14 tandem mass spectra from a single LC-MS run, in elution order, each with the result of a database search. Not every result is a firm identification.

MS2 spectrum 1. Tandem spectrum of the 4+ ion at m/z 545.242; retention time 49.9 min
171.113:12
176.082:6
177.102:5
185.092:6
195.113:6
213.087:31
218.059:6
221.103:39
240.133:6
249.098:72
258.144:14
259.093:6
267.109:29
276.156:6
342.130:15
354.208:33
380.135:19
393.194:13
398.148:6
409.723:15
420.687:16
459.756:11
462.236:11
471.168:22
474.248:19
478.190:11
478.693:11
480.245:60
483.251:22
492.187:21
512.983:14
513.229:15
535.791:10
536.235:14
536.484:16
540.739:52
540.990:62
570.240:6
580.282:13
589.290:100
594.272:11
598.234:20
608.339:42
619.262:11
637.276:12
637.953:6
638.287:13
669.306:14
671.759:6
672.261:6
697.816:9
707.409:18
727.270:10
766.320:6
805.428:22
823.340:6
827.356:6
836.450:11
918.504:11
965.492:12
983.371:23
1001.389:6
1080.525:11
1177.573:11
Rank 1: EHMKEEGC(cam)PDEEVKGFEK (99%)
Ion assignments: y2 (276.156), y4 (480.245), y5 (608.339), y6 (707.409), y6(2+) (354.208), y7 (836.450), y8 (965.492), y8(2+) (483.251), y9 (1080.525), y10 (1177.573), y10(2+) (589.290), y10(3+) (393.194), y11(2+) (669.306), y12(2+) (697.816), y15(3+) (594.272), y16(3+) (637.953), y17(4+) (512.983), b2 (267.109), b3 (398.148), b8 (1001.389), b11(2+) (671.759), y2-18 (258.144), y4-18 (462.236), y7-18(2+) (409.723), y8-18(2+) (474.248), y10-18(2+) (580.282), b2-18 (249.098), b3-18 (380.135), b5-18 (637.276), b6-18 (766.320), b7-18 (823.340), b8-18 (983.371), b8-18(2+) (492.187), b10-18(2+) (598.234), b12-18(2+) (727.270), precursor-18(4+) (540.739), precursor-17(4+) (540.990), int. PD-28 (185.092), int. PD (213.087), int. GC(cam) (218.059), int. EE (259.093), int. PDE (342.130), int. PDEEV (570.240), y17(4+) 13C (513.229), y16(3+) 13C (638.287), b11(2+) 13C (672.261)

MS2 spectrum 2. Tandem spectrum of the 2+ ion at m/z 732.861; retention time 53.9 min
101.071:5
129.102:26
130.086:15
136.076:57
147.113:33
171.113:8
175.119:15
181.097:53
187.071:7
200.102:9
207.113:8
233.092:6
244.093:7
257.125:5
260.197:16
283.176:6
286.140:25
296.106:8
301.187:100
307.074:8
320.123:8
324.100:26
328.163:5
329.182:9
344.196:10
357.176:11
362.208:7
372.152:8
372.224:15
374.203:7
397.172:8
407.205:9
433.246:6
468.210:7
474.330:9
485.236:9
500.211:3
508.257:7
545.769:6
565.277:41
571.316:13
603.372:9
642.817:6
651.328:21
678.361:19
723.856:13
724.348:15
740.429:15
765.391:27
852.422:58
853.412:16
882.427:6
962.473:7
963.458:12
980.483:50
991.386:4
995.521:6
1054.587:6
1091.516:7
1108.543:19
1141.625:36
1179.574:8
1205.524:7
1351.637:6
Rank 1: YC(cam)SSNLHETLLK (99%)
Ion assignments: y1 (147.113), y2 (260.197), y4 (474.330), y5 (603.372), y6 (740.429), y9 (1054.587), y10 (1141.625), y10(2+) (571.316), y11(2+) (651.328), b2 (324.100), b8 (991.386), b10 (1205.524), y1-18 (129.102), y1-17 (130.086), y6-17(2+) (362.208), y11-17(2+) (642.817), a2 (296.106), precursor-18(2+) (723.856), precursor-17(2+) (724.348), imm. Y (136.076)

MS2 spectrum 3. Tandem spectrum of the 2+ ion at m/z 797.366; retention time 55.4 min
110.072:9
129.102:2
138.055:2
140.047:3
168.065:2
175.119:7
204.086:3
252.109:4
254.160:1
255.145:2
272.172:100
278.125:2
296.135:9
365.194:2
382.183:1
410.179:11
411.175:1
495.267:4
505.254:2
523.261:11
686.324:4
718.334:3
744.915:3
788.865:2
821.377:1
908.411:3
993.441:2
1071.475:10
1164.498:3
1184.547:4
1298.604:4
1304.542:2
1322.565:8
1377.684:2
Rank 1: TGHNIYSGYVDDPR (99%)
Ion assignments: y1 (175.119), y2 (272.172), y7 (821.377), y8 (908.411), y9 (1071.475), y10 (1184.547), y11 (1298.604), y12(2+) (718.334), b3 (296.135), b4 (410.179), b5 (523.261), b6 (686.324), b9 (993.441), b12 (1322.565), y2-18 (254.160), y2-17 (255.145), b3-18 (278.125), b5-18 (505.254), b12-18 (1304.542), a4 (382.183), a5 (495.267), int. HN (252.109), int. HNI (365.194), imm. H (110.072)

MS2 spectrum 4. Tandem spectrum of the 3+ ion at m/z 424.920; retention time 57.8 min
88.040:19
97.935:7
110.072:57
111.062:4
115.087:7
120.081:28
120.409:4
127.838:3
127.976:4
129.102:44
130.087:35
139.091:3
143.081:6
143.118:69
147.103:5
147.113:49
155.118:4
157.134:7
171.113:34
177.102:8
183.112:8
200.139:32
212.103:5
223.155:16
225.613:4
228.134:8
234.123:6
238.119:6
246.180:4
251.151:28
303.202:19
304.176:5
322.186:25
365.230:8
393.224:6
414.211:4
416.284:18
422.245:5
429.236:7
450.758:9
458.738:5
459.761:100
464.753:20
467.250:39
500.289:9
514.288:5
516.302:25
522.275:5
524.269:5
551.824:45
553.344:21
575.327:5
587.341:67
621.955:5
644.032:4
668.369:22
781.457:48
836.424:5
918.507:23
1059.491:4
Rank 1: VAALHLDHLGVK (99%)
Ion assignments: y1 (147.113), y2 (246.180), y3 (303.202), y4 (416.284), y5 (553.344), y6 (668.369), y7 (781.457), y8 (918.507), y8(2+) (459.761), y9(2+) (516.302), y10(2+) (551.824), y11(2+) (587.341), b2 (171.113), b8(2+) (429.236), b10(2+) (514.288), y1-18 (129.102), y1-17 (130.087), y8-18(2+) (450.758), a2 (143.118), int. AA-28 (115.087), int. AA (143.081), int. LH-28 (223.155), int. LH (251.151), int. ALH (322.186), int. AALH (393.224), imm. D (88.040), imm. H (110.072)

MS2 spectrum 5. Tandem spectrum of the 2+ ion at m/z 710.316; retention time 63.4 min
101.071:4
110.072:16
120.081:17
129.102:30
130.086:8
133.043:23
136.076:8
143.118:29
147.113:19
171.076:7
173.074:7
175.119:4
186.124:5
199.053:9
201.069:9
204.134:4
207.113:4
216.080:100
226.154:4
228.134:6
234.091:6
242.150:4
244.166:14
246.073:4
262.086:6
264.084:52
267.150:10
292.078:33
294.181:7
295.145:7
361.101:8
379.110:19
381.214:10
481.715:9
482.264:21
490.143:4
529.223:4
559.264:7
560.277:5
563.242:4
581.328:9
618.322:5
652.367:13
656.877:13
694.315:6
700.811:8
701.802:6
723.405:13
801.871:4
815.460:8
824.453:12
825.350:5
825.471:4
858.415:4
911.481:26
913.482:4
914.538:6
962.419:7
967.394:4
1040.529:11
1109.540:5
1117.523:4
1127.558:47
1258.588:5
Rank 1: FFYHMNGTSMGK (95%)
Ion assignments: y1 (147.113), y2 (204.134), y7 (694.315), y8 (825.350), y9 (962.419), y9(2+) (481.715), y10(2+) (563.242), b2 (295.145), y1-18 (129.102), y1-17 (130.086), y2-18 (186.124), a2 (267.150), precursor-17(2+) (701.802), imm. H (110.072), imm. F (120.081), imm. Y (136.076)
Probable second peptide in the scan: C(cam)MSESTAAVTSFK/2 at m/z 709.82, with b2 (292.078), y2 (294.181), b3 (379.110), y3 (381.214), y4 (482.264), y5 (581.328), y6 (652.367), y7 (723.405), y8 (824.453), y9 (911.481), y10 (1040.529), y11 (1127.558)

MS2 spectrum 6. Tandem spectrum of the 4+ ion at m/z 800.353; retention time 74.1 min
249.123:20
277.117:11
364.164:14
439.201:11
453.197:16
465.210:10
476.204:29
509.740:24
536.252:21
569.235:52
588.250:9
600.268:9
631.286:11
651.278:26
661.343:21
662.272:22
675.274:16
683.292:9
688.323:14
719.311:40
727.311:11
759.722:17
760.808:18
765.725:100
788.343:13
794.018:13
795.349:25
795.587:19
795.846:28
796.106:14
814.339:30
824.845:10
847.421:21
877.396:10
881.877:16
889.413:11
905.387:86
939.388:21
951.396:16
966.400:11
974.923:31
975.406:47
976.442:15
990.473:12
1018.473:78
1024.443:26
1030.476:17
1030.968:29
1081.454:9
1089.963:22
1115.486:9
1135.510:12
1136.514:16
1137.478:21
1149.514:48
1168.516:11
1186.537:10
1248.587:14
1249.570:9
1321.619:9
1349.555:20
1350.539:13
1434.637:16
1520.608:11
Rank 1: FPEATTEELLQNNDDC(cam)AIC(cam)WDNMGKAR (60%) / none of these (40%)
Ion assignments: y9 (1137.478), y11 (1321.619), b8 (905.387), b9 (1018.473), a8 (877.396), a9 (990.473), precursor-18(4+) (795.846), precursor-17(4+) (796.106)

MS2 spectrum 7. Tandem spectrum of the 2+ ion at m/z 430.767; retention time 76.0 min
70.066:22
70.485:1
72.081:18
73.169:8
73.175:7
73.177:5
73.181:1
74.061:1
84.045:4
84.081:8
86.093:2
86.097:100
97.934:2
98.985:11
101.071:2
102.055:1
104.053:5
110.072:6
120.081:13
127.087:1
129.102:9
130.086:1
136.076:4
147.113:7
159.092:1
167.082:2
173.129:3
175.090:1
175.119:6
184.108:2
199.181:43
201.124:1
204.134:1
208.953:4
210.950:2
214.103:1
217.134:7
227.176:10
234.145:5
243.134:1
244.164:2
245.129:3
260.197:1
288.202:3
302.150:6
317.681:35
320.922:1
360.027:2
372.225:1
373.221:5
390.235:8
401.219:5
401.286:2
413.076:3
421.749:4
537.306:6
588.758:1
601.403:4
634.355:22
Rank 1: LLPFGVSK (95%)
Ion assignments: y1 (147.113), y2 (234.145), y4 (390.235), y5 (537.306), y6 (634.355), y6(2+) (317.681), b2 (227.176), y1-18 (129.102), y1-17 (130.086), y4-18 (372.225), a2 (199.181), int. PF-28 (217.134), int. PF (245.129), int. PFG (302.150), int. PFGV (401.219), imm. P (70.066), imm. V (72.081), imm. K-17 (84.081), imm. L/I (86.097), imm. F (120.081)

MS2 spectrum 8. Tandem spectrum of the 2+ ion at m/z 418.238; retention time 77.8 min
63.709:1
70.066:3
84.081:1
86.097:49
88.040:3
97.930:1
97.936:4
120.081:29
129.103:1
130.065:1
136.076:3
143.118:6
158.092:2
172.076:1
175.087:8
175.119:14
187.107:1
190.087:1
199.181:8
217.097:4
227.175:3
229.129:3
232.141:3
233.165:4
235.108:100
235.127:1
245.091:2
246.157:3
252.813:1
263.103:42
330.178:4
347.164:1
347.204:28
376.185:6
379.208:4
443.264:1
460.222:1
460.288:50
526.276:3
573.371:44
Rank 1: DFLITAR (99%)
Ion assignments: y1 (175.119), y2 (246.157), y3 (347.204), y4 (460.288), y5 (573.371), b2 (263.103), b3 (376.185), y1-17 (158.092), y2-17 (229.129), y3-17 (330.178), y4-17 (443.264), b2-18 (245.091), a1 (88.040), a2 (235.108), int. LI-28 (199.181), int. LI (227.175), imm. L/I (86.097), imm. F (120.081)

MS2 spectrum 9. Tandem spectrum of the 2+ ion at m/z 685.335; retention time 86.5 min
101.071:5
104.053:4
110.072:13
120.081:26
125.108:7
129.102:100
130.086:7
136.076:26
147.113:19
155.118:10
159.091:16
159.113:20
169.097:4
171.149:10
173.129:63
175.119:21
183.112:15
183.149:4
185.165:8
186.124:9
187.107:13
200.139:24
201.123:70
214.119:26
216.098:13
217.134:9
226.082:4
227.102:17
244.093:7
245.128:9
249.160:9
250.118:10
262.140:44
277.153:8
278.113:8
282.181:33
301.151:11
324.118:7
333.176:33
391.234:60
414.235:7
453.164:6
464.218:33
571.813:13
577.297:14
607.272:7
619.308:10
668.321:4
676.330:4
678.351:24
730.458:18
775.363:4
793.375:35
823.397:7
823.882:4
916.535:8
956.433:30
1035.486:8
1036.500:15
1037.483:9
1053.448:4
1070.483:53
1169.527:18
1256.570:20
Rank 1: LSVNYDTLMAKD (99%)
Ion assignments: y2 (262.140), y3 (333.176), y4 (464.218), y6 (678.351), y8 (956.433), y9 (1070.483), y11 (1256.570), b2 (201.123), b4 (414.235), b5 (577.297), b7 (793.375), b9 (1037.483), y9-17 (1053.448), b2-18 (183.112), b3-18 (282.181), b7-18 (775.363), a2 (173.129), precursor-18(2+) (676.330), int. SV-28 (159.113), int. SV-18 (169.097), int. VN-28 (186.124), int. SV (187.107), int. AK (200.139), int. VN (214.119), int. NY-28 (250.118), int. NY (278.113), int. SVN (301.151), imm. M (104.053), imm. Y (136.076)

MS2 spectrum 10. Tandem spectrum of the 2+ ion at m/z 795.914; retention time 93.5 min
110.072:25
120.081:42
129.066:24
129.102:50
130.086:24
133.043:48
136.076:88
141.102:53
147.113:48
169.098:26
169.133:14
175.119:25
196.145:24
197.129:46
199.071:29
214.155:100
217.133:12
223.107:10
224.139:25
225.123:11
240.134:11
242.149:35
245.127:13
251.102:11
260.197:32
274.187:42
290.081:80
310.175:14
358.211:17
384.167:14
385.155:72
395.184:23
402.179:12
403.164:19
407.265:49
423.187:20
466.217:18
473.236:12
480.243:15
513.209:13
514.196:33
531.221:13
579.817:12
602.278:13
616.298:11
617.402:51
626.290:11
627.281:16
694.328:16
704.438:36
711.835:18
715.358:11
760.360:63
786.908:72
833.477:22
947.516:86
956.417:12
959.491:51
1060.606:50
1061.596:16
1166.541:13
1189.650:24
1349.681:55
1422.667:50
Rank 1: QIC(cam)EINESPIFLK (99%)
Ion assignments: y1 (147.113), y2 (260.197), y3 (407.265), y5 (617.402), y6 (704.438), y7 (833.477), y8 (947.516), y9 (1060.606), y10 (1189.650), y11 (1349.681), b2 (242.149), b3 (402.179), b4 (531.221), y1-18 (129.102), y1-17 (130.086), b2-18 (224.139), b2-17 (225.123), b3-18 (384.167), b3-17 (385.155), b4-18 (513.209), b4-17 (514.196), b5-18 (626.290), b5-17 (627.281), b8-18 (956.417), b10-18 (1166.541), a2 (214.155), precursor-18(2+) (786.908), int. C(cam)E (290.081), int. PIF (358.211), int. IC(cam)E (403.164), imm. F (120.081), imm. C(cam) (133.043)

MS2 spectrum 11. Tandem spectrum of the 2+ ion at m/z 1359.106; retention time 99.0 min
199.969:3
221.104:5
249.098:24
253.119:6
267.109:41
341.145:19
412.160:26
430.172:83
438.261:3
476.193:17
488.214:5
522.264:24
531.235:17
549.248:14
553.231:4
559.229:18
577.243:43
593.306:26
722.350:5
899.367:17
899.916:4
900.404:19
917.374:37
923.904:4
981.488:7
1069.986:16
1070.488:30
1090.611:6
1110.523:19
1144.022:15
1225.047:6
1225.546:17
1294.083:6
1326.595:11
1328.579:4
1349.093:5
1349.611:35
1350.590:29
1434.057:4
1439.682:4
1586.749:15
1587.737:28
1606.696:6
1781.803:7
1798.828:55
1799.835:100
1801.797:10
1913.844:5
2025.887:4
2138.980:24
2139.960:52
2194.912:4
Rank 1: EHYFPQDPDFITDEM(ox)KDAPSYR (90%)
Ion assignments: y4 (522.264), y5 (593.306), y11 (1328.579), b2 (267.109), b3 (430.172), b4 (577.243), b7 (917.374), y17-18 (2025.887), b2-18 (249.098), b3-18 (412.160), b4-18 (559.229), b7-18 (899.367), a4 (549.248), precursor-17(2+) (1350.590), int. PQD (341.145), int. FPQD (488.214)

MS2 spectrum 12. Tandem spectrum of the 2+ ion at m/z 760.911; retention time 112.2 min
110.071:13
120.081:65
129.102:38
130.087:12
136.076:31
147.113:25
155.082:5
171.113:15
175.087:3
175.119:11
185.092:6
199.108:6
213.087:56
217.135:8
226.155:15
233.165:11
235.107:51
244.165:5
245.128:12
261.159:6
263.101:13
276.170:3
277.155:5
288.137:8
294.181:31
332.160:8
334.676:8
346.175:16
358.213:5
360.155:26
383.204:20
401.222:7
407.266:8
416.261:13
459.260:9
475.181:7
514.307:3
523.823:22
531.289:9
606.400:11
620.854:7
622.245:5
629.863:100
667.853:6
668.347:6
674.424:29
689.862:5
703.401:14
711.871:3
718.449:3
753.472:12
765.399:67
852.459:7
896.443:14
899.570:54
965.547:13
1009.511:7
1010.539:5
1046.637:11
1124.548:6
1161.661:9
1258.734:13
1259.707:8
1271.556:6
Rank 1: DFPDFPKPGIIFK (99%)
Ion assignments: y1 (147.113), y2 (294.181), y3 (407.266), y6 (674.424), y8 (899.570), y9 (1046.637), y9(2+) (523.823), y10 (1161.661), y11(2+) (629.863), y12(2+) (703.401), b2 (263.101), b3 (360.155), b4 (475.181), b5 (622.245), y1-18 (129.102), y1-17 (130.087), y2-18 (276.170), y2-17 (277.155), y11-18(2+) (620.854), a2 (235.107), a3 (332.160), int. PG (155.082), int. GI (171.113), int. PD-28 (185.092), int. PD (213.087), int. FP-28 (217.135), int. PK (226.155), int. IF-28 (233.165), int. FP (245.128), int. IF (261.159), int. PKPGII (606.400), imm. F (120.081)

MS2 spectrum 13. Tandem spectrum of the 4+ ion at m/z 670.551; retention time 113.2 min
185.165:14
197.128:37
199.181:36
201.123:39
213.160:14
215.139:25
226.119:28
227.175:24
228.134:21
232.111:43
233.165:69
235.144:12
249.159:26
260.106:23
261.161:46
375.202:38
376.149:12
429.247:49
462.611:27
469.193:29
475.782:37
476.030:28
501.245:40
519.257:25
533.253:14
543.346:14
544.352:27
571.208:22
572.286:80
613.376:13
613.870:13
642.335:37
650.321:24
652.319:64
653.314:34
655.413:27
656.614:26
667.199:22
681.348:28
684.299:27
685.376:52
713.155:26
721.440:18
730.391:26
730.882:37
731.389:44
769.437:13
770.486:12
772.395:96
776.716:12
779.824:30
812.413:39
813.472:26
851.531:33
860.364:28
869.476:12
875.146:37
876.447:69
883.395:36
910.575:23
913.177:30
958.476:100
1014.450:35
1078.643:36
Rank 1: AMC(cam)HAIQAMAEENTYWSLAYYR (90%)
Ion assignments: y3 (501.245), y4 (572.286), y5 (685.376), y6 (772.395), y7 (958.476), b5 (571.208), b6 (684.299), b8 (883.395), b9 (1014.450), b14(2+) (779.824)

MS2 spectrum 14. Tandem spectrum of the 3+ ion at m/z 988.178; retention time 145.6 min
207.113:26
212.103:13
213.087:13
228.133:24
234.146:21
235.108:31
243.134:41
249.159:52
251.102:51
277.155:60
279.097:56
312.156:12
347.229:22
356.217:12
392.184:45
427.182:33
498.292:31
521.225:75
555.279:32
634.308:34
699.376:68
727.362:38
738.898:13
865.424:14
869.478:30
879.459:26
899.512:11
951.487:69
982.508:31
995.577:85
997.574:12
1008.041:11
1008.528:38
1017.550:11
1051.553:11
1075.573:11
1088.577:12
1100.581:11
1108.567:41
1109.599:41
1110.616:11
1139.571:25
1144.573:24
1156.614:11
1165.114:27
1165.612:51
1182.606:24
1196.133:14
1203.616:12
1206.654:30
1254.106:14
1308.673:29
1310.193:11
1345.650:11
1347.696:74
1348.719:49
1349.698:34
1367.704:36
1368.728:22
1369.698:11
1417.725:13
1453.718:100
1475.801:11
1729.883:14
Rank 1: DYLEIINSLPDVDKPSFFGLPANIER (90%)
Ion assignments: y6 (699.376), y8 (869.478), y12 (1347.696), y13 (1475.801), y17(2+) (951.487), y18(2+) (1008.041), y19(2+) (1051.553), y20(2+) (1108.567), y21(2+) (1165.114), b2 (279.097), b3 (392.184), b4 (521.225), b5 (634.308), y21-17(2+) (1156.614), a2 (251.102), precursor-17(3+) (982.508), int. PDV (312.156), int. LEI (356.217), int. PDVD (427.182), int. PDVDK (555.279), y21(2+) 13C (1165.612)

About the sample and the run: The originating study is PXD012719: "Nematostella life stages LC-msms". The analysed material came from Nematostella vectensis. The study compares proteomes, especially toxin abundances, across life stages of the sea anemone Nematostella vectensis. Unfertilized eggs (4 replicates) were re-run separately from other stages to avoid carry-over of abundant adult toxins, and one adult female sample was re-run for comparability with the earlier dataset. Proteolytic enzyme: trypsin. MS instrument: Q Exactive | fragmentation: HCD.